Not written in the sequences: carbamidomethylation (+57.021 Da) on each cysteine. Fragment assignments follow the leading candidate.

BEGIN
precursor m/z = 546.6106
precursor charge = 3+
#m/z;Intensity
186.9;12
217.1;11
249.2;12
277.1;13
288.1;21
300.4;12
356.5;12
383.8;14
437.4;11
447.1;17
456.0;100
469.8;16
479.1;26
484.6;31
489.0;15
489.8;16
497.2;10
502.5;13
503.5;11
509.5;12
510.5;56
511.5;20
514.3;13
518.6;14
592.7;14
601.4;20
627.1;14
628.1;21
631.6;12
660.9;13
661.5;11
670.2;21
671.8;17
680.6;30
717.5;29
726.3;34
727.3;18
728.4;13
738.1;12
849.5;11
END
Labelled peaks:
288.1: y2+ +LR
514.3: y4+ +PE
726.3: y11++
484.6: y11+++
456.0: b6++
497.2: y4-NH3+ or b7-H2O++
627.1: b10-H3PO4++ or y5+
Possible identities:
1) WRSLWT[+79.9663]TLPELR: 0.45
2) WRS[+79.9663]LWTTLPELR: 0.35
3) WRSLWTT[+79.9663]LPELR: 0.10
Too few site-determining ions to place the modification firmly.
Neutral mass: 1636.810 Da

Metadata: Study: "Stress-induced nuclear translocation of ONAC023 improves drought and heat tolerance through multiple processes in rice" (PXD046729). Species of origin: Oryza sativa. The study asks how the rice NAC transcription factor ONAC023 is moved into the nucleus under drought and heat stress. Anti-FLAG immunoprecipitation followed by mass spectrometry was done on seedlings of a line overexpressing FLAG-tagged ONAC023 and on wild-type seedlings, after drought or heat stress, in two repeats, to find interacting proteins. Sample conditions: strain: Zhonghua 11 (japonica); material: seedlings; extract: anti-FLAG immunoprecipitation, in-gel trypsin digest. The peptides were measured on LTQ Orbitrap Velos. Fragment tolerance: 0.5 m/z.